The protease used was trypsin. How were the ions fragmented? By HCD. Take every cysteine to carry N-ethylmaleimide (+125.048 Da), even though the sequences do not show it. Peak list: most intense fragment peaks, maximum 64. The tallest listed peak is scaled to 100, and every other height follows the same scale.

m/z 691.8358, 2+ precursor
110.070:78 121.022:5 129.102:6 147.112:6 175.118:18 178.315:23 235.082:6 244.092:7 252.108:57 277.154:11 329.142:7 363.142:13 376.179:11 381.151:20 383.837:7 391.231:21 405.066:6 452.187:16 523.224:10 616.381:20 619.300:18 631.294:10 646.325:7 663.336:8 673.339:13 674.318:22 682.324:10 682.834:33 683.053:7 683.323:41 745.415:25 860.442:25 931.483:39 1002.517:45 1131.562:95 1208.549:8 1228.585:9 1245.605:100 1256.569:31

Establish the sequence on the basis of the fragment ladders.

Converting the precursor at m/z 691.8358 (2+) to neutral mass gives 1381.657 Da.

Here is the y series, read from the C-terminus and starting from water plus a proton (19.018):
y1 175.118: +156.100 = R
y? 616.381: +441.263 = residues left unassigned
y? 745.415: +129.034 = E
y? 860.442: +115.027 = D
y? 931.483: +71.041 = A
y? 1002.517: +71.034 = A
y? 1131.562: +129.045 = E
y? 1245.605: +114.043 = N
MH+ minus the last y ion: 137.06 = H

b series, read from the N-terminus, beginning at a proton (1.007):
b2 252.108: +251.101 = possibly H + N (order not shown)
b3 381.151: +129.043 = E
b4 452.187: +71.036 = A
b5 523.224: +71.037 = A
b? 1208.549: +685.325 = residues left unassigned
From the final b ion to the whole peptide (MH+ minus water): 156.10 = R

These steps get as far as HNEAADE[gap 441.263]R, leaving the gaps open.

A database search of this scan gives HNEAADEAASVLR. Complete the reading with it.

441.263 Da is AASVL, whose residues add up to 441.259.
The whole peptide comes to 1381.659 Da, against 1381.657 measured.

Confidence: 0.99
Marked peaks: y(1) = 175.118; y(6) = 616.381; y(7) = 745.415; y(8) = 860.442; y(9) = 931.483; y(10) = 1002.517; y(11) = 1131.562; y(12) = 1245.605; b(2) = 252.108; b(3) = 381.151; b(4) = 452.187; b(5) = 523.224; b(12) = 1208.549; y(12)-17 = 1228.585; b(2)-17 = 235.082; b(3)-18 = 363.142; parent-18(2+) = 682.834; parent-17(2+) = 683.323; int NE = 244.092; H immonium = 110.070